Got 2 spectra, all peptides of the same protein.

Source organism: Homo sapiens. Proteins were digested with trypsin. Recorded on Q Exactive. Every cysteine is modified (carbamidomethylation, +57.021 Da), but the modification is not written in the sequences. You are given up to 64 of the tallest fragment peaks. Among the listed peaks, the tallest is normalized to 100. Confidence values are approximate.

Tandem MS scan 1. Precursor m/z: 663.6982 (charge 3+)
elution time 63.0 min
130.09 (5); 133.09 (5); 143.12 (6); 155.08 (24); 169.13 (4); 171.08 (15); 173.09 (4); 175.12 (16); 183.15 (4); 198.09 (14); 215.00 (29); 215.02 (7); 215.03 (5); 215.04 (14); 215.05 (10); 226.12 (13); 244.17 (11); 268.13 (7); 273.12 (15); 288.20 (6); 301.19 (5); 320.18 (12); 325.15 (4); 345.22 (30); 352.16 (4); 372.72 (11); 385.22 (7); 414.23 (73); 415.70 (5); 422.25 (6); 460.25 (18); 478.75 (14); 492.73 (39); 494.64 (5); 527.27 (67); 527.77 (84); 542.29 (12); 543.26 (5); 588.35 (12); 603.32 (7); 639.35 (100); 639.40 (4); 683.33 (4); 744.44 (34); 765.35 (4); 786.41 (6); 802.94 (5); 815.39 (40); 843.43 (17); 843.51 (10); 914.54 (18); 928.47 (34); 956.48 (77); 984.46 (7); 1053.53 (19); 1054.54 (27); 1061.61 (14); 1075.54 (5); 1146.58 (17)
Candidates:
- LRN[+0.9840]SDVEIFAVGVKDAVR [almost certain, 98%]
What each peak is:
175.12	y1
345.22	y3
372.72	y7^2
385.22	b3
414.23	VKDA internal
422.25	y8^2
460.25	y4
588.35	y5
744.44	y7
802.94	y15^2
815.39	b7
843.51	y8
914.54	y9
928.47	b8
1061.61	y10
1075.54	b9
1146.58	b10

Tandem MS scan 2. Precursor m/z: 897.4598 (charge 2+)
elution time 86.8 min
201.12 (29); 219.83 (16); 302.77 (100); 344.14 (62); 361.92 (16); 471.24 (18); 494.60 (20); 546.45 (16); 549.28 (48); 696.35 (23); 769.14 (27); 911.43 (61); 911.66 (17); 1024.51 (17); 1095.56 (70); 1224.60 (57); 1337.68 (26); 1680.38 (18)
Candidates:
- VEDIIEAINTFPYRGG [almost certain, 99%]
What each peak is:
201.12	a2
344.14	b3
471.24	EDII internal
549.28	y5
696.35	y6
911.43	y8
1024.51	y9
1095.56	y10
1224.60	y11
1337.68	y12

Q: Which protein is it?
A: Collagen alpha-1(XII) chain (COL12A1, Q99715).